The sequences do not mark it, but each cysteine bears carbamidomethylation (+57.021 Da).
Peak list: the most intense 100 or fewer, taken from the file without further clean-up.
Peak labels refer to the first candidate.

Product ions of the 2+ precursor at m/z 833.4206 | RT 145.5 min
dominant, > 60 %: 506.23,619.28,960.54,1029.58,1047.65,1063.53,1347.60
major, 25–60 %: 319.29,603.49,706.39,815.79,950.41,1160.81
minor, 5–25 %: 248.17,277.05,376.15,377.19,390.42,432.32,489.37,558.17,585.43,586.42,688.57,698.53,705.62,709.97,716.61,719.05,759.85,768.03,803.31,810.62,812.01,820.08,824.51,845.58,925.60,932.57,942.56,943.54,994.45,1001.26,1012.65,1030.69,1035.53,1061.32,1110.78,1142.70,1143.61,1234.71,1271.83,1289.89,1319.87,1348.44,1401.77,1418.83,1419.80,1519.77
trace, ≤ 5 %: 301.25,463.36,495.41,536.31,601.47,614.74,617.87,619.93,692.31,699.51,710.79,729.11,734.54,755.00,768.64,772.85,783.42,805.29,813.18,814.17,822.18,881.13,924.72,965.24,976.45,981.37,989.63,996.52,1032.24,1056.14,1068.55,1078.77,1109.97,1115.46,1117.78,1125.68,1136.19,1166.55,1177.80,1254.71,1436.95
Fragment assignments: 1047.65 y10 | 1063.53 b9 | 506.23 b4 | 960.54 y9 | 1347.60 b12 | 619.28 b5 | 603.49 y6 | 950.41 b8 | 319.29 y3 | 706.39 b6 | 1160.81 y11 | 716.61 y7 | 489.37 y5 | 1142.70 y11-H2O | 377.19 b3 | 585.43 y6-H2O | 1418.83 b13 | 1234.71 b11 | 709.97 y13-H2O²⁺ | 942.56 y9-H2O | 803.31 b7-H2O | 698.53 y7-H2O | 1289.89 y12 | 1519.77 b14 | 719.05 y13²⁺ | 845.58 y8 | 248.17 y2 | 432.32 y4 | 932.57 b8-H2O | 1271.83 y12-H2O | 1348.44 b12 13C | 1401.77 b13-NH3 | 301.25 y3-H2O | 601.47 b5-H2O
Match: [Carbamyl]-SVFEISDEINGLATK 90%
PTMs: carbamylation on the N-terminus; Chemical formula: C72H116N18O27; Precursor mass error: +0.5 ppm; Intensity explained: 69%; Cleavages seen: 13 of 14; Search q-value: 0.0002; Protein match: Dihydrolipoyllysine-residue acetyltransferase component of pyruvate dehydrogenase complex (pdhC, P21883); Precursor neutral mass: 1664.827 Da

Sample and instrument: Taxonomy: Bacillus subtilis subsp. subtilis str. 168. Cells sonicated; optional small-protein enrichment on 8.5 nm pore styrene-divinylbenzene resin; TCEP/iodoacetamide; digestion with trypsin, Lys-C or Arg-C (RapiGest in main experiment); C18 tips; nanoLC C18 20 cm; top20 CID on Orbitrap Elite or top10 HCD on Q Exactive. Recorded for this sample: strain: 168 trp+; material: cells; extract: Lys-C digest; method: LTQ Orbitrap Elite, CID. Digestion was done with trypsin. The spectra were recorded with CID fragmentation. MS2 resolution: low (0.5 m/z tolerance).